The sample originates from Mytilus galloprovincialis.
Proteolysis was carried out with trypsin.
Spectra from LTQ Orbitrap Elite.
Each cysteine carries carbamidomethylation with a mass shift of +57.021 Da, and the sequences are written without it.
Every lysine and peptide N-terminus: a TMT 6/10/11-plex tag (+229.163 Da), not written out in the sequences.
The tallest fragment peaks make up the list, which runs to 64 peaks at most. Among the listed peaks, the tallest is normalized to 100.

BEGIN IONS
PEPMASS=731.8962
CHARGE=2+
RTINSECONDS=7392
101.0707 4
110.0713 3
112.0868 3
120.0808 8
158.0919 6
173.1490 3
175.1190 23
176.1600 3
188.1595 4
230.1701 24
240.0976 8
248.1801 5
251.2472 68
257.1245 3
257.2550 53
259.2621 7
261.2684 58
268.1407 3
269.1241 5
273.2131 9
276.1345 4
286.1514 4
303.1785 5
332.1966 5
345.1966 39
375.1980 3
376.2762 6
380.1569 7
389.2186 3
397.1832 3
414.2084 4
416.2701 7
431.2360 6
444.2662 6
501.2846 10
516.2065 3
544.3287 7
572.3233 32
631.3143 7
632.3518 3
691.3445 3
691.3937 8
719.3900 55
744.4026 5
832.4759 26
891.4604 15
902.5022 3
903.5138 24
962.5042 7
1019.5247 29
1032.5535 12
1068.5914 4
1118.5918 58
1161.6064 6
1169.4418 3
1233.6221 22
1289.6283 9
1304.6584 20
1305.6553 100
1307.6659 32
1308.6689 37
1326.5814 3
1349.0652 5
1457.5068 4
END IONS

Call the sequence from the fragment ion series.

Precursor: m/z 731.8962; charge: 2+; neutral mass: 1461.778 Da.

In the y series, reading runs from the C-terminus and begins at water plus a proton (19.018):
y1 175.1190: +156.1012 = R
y2 303.1785: +128.0595 = Q
y3 431.2360: +128.0575 = Q
y5 631.3143: +200.0783 = a mass that would fit A + E
y6 744.4026: +113.0883 = L/I
y7 891.4604: +147.0578 = F
y8 962.5042: +71.0438 = A
y9 1019.5247: +57.0205 = G
y10 1118.5918: +99.0671 = V
Last y ion to MH+: 344.19 = D with the terminal +229.16

b series read N-terminus first; origin at a proton (1.007):
b1 345.1966: +344.1893 = D with the terminal +229.16
b2 444.2662: +99.0696 = V
b3 501.2846: +57.0184 = G
b4 572.3233: +71.0387 = A
b5 719.3900: +147.0667 = F
b6 832.4759: +113.0859 = L/I
b7 903.5138: +71.0379 = A
b8 1032.5535: +129.0397 = E
Last b ion to MH+ minus water: 412.22 = a gap, not read here

So the match is DVGAFLAEQQR, and its mass works out to 1461.778 Da. Telling L from I takes more than these masses.

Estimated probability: 99%
Interpreted peaks: 101.0707: immonium Q; 112.0868: immonium R-NH3; 120.0808: immonium F; 158.0919: y1-NH3; 175.1190: y1; 230.1701: whole tag; 257.1245: int. QQ; 276.1345: int. GAF; 286.1514: y2-NH3; 303.1785: y2; 332.1966: int. AFL; 345.1966: b1; 389.2186: int. GAFL; 414.2084: y3-NH3; 416.2701: a2; 431.2360: y3; 444.2662: b2; 501.2846: b3; 544.3287: a4; 572.3233: b4; 631.3143: y5; 691.3937: a5; 719.3900: b5; 744.4026: y6; 832.4759: b6; 891.4604: y7; 903.5138: b7; 962.5042: y8; 1019.5247: y9; 1032.5535: b8; 1118.5918: y10